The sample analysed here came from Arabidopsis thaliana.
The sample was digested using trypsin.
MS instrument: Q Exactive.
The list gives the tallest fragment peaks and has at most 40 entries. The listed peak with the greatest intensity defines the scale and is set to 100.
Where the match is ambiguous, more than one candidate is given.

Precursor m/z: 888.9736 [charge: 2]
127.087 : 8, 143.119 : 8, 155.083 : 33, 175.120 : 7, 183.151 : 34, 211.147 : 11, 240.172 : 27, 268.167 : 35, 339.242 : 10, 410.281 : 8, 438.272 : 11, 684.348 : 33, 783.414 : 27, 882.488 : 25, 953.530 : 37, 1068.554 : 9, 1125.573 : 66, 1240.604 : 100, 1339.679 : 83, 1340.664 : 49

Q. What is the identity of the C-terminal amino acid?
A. Arginine (R).

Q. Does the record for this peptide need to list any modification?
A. Nope.

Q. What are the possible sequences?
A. {"AVGPIVDGDAVVTFNFR": 0.99}

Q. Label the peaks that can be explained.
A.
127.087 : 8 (internal-GP-CO), 143.119 : 8 (a2+), 155.083 : 33 (internal-GP), 175.120 : 7 (y1+), 183.151 : 34 (internal-PI-CO), 211.147 : 11 (internal-PI), 240.172 : 27 (?), 268.167 : 35 (internal-GPI), 339.242 : 10 (?), 410.281 : 8 (a5+), 438.272 : 11 (b5+), 684.348 : 33 (y5+), 783.414 : 27 (y6+), 882.488 : 25 (y7+), 953.530 : 37 (y8+), 1068.554 : 9 (y9+), 1125.573 : 66 (y10+), 1240.604 : 100 (y11+), 1339.679 : 83 (y12+), 1340.664 : 49 (?)

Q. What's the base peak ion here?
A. The peak at m/z 1240.604 belongs to y11+, i.e. the last 11 residues (DGDAVVTFNFR), charge 1+.

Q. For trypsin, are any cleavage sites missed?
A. There are none.

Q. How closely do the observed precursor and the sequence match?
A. Theoretical m/z 888.9676; mass error +6.8 ppm.